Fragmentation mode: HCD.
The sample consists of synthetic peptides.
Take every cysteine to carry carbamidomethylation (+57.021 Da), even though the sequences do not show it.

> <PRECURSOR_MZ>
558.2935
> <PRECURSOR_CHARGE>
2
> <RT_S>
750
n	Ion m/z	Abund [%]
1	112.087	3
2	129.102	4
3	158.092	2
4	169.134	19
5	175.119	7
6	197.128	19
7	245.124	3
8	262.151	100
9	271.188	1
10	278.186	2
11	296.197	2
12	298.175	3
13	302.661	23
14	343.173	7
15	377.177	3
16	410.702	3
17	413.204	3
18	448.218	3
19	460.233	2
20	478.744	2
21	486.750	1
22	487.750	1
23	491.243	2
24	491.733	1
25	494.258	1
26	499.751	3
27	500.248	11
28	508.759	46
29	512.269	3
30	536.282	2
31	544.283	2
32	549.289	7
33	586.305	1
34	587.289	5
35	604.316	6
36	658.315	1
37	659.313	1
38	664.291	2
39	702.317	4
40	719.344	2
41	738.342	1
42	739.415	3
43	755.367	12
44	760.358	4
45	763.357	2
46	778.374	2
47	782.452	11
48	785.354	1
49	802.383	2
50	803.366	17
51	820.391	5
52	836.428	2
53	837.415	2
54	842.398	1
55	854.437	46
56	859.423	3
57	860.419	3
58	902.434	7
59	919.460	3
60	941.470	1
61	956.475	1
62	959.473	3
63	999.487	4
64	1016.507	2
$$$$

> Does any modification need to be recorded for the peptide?
Modifications to report: none.

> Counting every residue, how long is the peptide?
10 residues.

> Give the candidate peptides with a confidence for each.
VPVTDARDSR
Match confidence: 0.98

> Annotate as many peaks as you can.
Imm-R-NH3 112.09; y1-NH3 158.09; a2 169.13; y1 175.12; b2 197.13; y2-NH3 245.12; y2 262.15; b3-H2O 278.19; b3 296.20; internal PVT 298.18; y5^2+ 302.66; internal DAR 343.17; y3 377.18; y7^2+ 410.70; internal PVTD 413.20; y8^2+ 460.23; b5-H2O 494.26; y9-H2O^2+ 499.75; y9-NH3^2+ 500.25; y9^2+ 508.76; b5 512.27; parent-H2O^2+ 549.29; y5-H2O 586.31; y5-NH3 587.29; y5 604.32; y6-NH3 702.32; y6 719.34; b7 739.42; y7-H2O 802.38; y7-NH3 803.37; y7 820.39; b8-H2O 836.43; b8-NH3 837.42; b8 854.44; y8-NH3 902.43; y8 919.46; b9 941.47; y9-NH3 999.49; y9 1016.51